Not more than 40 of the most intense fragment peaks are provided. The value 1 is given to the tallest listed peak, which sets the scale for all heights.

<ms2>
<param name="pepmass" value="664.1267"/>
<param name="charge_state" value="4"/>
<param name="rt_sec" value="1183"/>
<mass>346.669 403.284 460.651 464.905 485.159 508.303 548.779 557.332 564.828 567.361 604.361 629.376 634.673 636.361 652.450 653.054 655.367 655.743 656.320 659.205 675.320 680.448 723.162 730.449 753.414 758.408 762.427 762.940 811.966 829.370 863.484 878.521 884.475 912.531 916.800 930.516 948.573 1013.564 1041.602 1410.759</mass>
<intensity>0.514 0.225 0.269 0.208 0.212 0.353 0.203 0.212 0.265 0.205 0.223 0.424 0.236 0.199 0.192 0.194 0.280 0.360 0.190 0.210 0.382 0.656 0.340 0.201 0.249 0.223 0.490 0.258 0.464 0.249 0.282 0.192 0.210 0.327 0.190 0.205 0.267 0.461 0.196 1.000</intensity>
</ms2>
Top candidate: RPILSIYSTVLQELLVQQHLM[+15.9949]R [50%]; none of these [50%]
Ions assigned: 1410.759 y11, 680.448 b6, 762.427 y12^2, 811.966 y13^2, 1013.564 b9-H2O, 508.303 y4-CH4SO, 912.531 b8-H2O, 863.484 y7-CH4SO, 753.414 y12-H2O^2, 567.361 b5, 636.361 y5-CH4SO, 1041.602 b18^2, 652.450 a6

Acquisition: Source organism: Oryza sativa. Sample conditions: strain: Zhonghua 11; genotype: pAct::DNR1-Flag transgenic; treatment: anti-Flag co-immunoprecipitation of DNR1-Flag; extract: anti-Flag immunoprecipitate, gel band. The enzyme used for digestion was trypsin. The fragmentation method was CID, and the measurements were made on autoflex.